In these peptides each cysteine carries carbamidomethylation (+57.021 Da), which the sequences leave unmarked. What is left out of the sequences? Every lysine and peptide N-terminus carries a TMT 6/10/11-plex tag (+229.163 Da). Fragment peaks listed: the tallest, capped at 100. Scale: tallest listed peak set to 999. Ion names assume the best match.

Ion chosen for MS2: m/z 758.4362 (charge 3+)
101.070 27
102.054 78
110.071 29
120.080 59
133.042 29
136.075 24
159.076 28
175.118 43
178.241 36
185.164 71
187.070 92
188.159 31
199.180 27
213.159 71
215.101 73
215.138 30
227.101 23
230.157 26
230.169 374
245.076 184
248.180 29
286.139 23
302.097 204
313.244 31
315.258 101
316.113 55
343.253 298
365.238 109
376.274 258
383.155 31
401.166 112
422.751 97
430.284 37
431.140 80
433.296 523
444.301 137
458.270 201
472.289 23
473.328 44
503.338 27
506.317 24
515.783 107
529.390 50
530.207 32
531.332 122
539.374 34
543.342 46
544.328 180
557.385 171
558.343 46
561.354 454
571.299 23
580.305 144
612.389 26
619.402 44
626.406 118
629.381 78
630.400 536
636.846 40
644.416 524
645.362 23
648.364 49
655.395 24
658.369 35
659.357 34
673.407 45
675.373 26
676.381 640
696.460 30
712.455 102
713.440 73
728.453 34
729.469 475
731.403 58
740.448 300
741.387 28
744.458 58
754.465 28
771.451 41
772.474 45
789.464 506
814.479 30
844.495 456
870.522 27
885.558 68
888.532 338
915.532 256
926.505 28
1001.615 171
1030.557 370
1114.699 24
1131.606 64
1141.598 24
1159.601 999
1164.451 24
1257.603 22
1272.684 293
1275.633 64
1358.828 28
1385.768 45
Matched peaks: {"376.274": "y1 +K", "433.296": "y2 +G", "561.354": "y3 +Q", "676.381": "y4 +D", "789.464": "y5 +L", "888.532": "y6 +V", "1001.615": "y7 +I", "1114.699": "y8 +I", "343.253": "b1 +L", "430.284": "b2 +S", "531.332": "b3 +T", "630.400": "b4 +V", "729.469": "b5 +V", "844.495": "b6 +D", "915.532": "b7 +A", "1030.557": "b8 +D", "1159.601": "b9 +E", "1272.684": "b10 +I", "1385.768": "b11 +I", "543.342": "y3-H2O", "544.328": "y3-NH3", "658.369": "y4-H2O", "659.357": "y4-NH3", "771.451": "y5-H2O", "870.522": "y6-H2O", "612.389": "b4-H2O", "1141.598": "b9-H2O", "315.258": "a1", "503.338": "a3", "1131.606": "a9", "159.076": "internal-DA-CO", "185.164": "internal-IV-CO", "187.070": "internal-DA", "213.159": "internal-IV", "215.101": "internal-VD", "245.076": "internal-DE", "286.139": "internal-VDA", "302.097": "internal-DAD", "316.113": "internal-ADE", "401.166": "internal-VDAD", "431.140": "internal-DADE", "101.070": "imm Q", "102.054": "imm E", "230.169": "cleaved tag"}
Ranked matches:
1. LSTVVDADEIIVLDQGK, 99%
PTMs: only the fixed ones
Mass error: -2.8 ppm
Cleavages seen: 16 of 16
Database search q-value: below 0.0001
Organism: Felis catus
Measured neutral mass: 2272.287 Da

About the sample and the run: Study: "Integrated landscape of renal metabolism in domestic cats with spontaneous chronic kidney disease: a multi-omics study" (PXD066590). The specimen is from Felis catus. Sample conditions: material: kidney cortex. The proteins had been digested by trypsin. Instrument = Orbitrap Fusion Lumos.